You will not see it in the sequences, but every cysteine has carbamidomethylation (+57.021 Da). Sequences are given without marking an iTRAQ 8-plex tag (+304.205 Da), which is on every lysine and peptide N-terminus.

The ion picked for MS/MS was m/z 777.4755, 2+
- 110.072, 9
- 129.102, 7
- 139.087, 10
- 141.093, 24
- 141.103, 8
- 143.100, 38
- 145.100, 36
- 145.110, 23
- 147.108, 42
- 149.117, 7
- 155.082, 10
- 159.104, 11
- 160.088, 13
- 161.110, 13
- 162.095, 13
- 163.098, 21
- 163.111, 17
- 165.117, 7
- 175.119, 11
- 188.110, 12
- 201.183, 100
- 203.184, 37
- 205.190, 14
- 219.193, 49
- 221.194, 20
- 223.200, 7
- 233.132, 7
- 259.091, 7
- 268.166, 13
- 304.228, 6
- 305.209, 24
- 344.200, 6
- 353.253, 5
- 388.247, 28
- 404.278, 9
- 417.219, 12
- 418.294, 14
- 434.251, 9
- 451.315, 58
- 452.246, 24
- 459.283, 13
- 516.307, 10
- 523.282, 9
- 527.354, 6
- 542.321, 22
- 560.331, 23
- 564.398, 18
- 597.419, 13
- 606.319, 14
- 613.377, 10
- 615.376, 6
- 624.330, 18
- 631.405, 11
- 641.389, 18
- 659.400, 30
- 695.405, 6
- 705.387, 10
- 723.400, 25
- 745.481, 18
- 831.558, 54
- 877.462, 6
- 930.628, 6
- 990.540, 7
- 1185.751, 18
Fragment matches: [(451.315, "y1 +K"), (564.398, "y2 +L"), (831.558, "y5 +PGL"), (930.628, "y6 +V"), (452.246, "b1 +M[Oxidation]"), (523.282, "b2 +A"), (624.330, "b3 +T"), (723.400, "b4 +V"), (877.462, "b6 +PG"), (459.283, "b2-CH4SO"), (560.331, "b3-CH4SO"), (606.319, "b3-H2O"), (659.400, "b4-CH4SO"), (705.387, "b4-H2O"), (695.405, "a4"), (745.481, "precursor-CH4SO(2+)"), (268.166, "int(PGL)"), (305.209, "whole tag")]
Shortlist:
  M[Oxidation]ATVPGLLK [99%]
Modifications: oxidation on M1
Precursor error: -6.9 ppm
Cleavages seen: 7 of 8
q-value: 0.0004
Observed mass: 1552.936 Da
Specificity: one end was not made by the enzyme
Residues whose order the peaks leave open: P5-G6

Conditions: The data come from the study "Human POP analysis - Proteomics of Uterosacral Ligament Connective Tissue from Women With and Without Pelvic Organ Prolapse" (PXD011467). Biological source: Homo sapiens. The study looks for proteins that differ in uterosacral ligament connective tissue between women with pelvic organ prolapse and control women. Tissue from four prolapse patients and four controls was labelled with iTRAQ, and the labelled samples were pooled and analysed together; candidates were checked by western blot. Enzyme used for proteolysis: trypsin. Acquisition instrument: Q Exactive.